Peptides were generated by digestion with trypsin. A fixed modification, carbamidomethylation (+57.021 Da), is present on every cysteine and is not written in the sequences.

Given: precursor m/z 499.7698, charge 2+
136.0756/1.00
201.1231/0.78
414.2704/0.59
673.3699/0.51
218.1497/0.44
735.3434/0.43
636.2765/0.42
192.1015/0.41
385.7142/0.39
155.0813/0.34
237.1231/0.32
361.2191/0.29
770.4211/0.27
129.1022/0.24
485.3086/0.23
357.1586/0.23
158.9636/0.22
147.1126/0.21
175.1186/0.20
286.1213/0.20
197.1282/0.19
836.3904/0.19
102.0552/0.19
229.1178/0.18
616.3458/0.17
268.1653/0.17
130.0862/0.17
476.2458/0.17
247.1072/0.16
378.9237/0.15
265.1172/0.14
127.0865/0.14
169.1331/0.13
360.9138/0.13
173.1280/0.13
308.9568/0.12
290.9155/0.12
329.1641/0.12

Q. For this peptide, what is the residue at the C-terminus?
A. K (lysine).

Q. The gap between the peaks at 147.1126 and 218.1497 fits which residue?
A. The residue mass of alanine (A) is 71.0371, which matches the gap of 71.0371.

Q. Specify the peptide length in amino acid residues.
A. The peptide is 10 residues long.

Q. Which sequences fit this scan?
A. VEPGMAPVAK
ID confidence: 0.99

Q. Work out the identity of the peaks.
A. y1 (147.1126) | y2 (218.1497) | y4 (414.2704) | y5 (485.3086) | y6 (616.3458) | y7 (673.3699) | y8 (770.4211) | y8++ (385.7142) | b2 (229.1178) | y1-H2O (129.1022) | y1-NH3 (130.0862) | a2 (201.1231) | int APV (268.1653) | int PGM (286.1213) | int PGMA (357.1586) | imm. E (102.0552)

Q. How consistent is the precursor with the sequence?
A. m/z calculated: 499.7706. Resulting error: -1.6 ppm.